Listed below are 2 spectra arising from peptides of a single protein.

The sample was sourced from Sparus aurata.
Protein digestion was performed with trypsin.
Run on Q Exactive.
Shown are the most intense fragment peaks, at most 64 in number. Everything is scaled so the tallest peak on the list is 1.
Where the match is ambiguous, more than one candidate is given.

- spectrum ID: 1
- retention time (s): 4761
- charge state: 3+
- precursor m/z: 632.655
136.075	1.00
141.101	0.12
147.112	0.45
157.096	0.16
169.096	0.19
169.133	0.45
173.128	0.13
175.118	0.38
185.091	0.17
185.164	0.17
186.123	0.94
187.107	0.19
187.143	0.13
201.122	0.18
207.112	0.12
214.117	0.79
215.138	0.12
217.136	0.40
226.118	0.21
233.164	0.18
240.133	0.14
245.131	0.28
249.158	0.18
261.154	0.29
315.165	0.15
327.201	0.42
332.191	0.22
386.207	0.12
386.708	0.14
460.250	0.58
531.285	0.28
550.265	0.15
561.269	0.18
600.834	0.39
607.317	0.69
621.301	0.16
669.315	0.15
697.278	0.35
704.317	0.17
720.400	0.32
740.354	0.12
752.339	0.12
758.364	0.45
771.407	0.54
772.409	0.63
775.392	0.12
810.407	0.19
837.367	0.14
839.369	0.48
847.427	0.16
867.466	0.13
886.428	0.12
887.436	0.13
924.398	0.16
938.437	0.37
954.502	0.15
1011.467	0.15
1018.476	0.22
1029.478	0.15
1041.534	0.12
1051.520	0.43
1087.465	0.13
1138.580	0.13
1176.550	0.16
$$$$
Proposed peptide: KEPTGSSAPSSFLFGAANK, 99%
Annotated peaks:
147.112 y(1)
169.096 b(3)-H2O++
240.133 b(2)-H2O
261.154 y(2)
315.165 y(3)-NH3
327.201 a(3)
332.191 y(3)
460.250 y(5)
607.317 y(6)
669.315 b(7)-H2O
720.400 y(7)
740.354 b(8)-H2O
758.364 b(8)
867.466 y(8)
954.502 y(9)
1011.467 b(11)-H2O
1029.478 b(11)
1041.534 y(10)
1138.580 y(11)
1176.550 b(12)
Further peaks fit a co-eluting peptide: SRYDSIDSYLSSC[+57.0215]SEK/3 at m/z 632.95, with y(6) 697.278, b(7) 837.367, b(8) 924.398, b(9) 1087.465

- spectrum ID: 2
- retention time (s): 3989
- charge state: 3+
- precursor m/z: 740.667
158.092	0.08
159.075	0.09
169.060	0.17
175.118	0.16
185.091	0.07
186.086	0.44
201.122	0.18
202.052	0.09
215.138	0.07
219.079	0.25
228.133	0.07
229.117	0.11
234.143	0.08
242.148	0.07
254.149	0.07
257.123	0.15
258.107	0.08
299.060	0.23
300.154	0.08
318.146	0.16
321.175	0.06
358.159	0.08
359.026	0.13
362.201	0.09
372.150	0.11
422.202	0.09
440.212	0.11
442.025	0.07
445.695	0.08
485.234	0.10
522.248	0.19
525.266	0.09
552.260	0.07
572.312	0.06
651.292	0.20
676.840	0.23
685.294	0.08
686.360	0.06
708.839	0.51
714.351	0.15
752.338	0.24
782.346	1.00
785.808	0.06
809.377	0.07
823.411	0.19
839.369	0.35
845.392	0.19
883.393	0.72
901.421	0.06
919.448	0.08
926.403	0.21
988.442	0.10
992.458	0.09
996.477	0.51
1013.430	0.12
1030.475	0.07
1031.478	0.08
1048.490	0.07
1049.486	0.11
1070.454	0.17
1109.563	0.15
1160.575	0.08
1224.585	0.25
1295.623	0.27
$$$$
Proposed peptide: FGTTHGIMFGTGSSSTESNSSK, 99%
Annotated peaks:
234.143 y(2)
321.175 y(3)
522.248 y(5)
651.292 y(6)
686.360 a(7)
714.351 b(7)
752.338 y(7)
839.369 y(8)
845.392 b(8)
926.403 y(9)
992.458 b(9)
1013.430 y(10)
1031.478 b(10)-H2O
1049.486 b(10)
1070.454 y(11)

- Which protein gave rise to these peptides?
  Nuclear pore complex protein Nup153 (ptdss1b, A0A671U210).